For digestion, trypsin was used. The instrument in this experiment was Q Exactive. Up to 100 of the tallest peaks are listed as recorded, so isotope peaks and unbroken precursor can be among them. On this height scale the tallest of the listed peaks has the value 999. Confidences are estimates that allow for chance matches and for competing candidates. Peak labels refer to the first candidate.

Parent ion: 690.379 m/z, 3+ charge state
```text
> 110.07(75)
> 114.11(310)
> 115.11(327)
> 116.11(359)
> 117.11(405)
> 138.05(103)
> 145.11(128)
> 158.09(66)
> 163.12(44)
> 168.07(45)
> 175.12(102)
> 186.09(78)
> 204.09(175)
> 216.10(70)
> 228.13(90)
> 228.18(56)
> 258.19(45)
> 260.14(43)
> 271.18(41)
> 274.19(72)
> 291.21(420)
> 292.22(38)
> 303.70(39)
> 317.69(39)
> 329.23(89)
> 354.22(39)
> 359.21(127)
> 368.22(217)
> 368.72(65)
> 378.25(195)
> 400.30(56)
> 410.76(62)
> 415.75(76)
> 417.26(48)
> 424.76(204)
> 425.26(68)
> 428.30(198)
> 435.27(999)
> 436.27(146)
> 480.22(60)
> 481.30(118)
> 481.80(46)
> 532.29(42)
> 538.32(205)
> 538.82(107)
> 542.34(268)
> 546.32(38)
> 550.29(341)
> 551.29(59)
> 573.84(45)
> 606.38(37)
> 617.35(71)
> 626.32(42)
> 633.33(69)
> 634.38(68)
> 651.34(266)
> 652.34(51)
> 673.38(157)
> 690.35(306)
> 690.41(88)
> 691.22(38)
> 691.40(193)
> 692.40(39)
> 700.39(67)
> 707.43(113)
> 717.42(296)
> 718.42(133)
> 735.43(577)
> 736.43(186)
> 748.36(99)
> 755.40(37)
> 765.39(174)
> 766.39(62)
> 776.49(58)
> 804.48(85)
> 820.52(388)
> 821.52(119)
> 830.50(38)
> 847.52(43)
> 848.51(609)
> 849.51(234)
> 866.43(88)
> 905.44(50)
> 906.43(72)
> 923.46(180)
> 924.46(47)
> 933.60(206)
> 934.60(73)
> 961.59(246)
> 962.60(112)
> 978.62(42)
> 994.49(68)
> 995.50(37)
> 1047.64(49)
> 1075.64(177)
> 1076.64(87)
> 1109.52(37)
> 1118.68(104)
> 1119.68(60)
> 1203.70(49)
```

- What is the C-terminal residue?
  The residue is lysine (K).

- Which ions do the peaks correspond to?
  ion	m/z
y(1) +K[iTRAQ4plex]	291.21
y(2) +S	378.25
y(3) +G	435.27
y(4) +D	550.29
y(5) +T	651.34
y(6) +N	765.39
y(7) +T	866.43
y(8) +G	923.46
y(9) +A	994.49
b(4)	634.38
b(4) 2+	317.69
b(5) +T	735.43
b(5) 2+	368.22
b(6) +I	848.51
b(6) 2+	424.76
b(7) +L	961.59
b(7) 2+	481.30
b(8) +N	1075.64
b(8) 2+	538.32
b(9) 2+ +A	573.84
b(10) +G	1203.70
y(1)-NH3	274.19
y(3)-H2O	417.26
y(4)-H2O	532.29
y(5)-H2O	633.33
y(6)-NH3	748.36
y(8)-H2O	905.44
y(8)-NH3	906.43
b(3)-NH3	546.32
b(4)-NH3	617.35
b(5)-H2O	717.42
b(5)-H2O 2+	359.21
b(6)-H2O	830.50
b(6)-H2O 2+	415.75
a(4)	606.38
a(5)	707.43
a(6)	820.52
a(7)	933.60
a(8)	1047.64
int NA-CO	158.09
int NA	186.09
int TN	216.10
int LN	228.13
cleaved tag	145.11
reporter ion	114.11
reporter ion	115.11
reporter ion	116.11
reporter ion	117.11
y(1) M+1	292.22
b(5) 2+ M+1	368.72
b(6) 2+ M+1	425.26
y(3) M+1	436.27
b(7) 2+ M+1	481.80
b(8) 2+ M+1	538.82
y(4) M+1	551.29
y(5) M+1	652.34
b(5)-H2O M+1	718.42
b(5) M+1	736.43
y(6) M+1	766.39
a(6) M+1	821.52
b(6) M+1	849.51
y(8) M+1	924.46
a(7) M+1	934.60
b(7) M+1	962.60
y(9) M+1	995.50
b(8) M+1	1076.64

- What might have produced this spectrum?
  [iTRAQ4plex]-RVYATILNAGTNTDGSK[iTRAQ4plex] [99%]

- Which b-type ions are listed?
  b4, b5, b6, b7, b8, b9 and b10.

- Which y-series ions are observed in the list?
  y1, y2, y3, y4, y5, y6, y7, y8 and y9.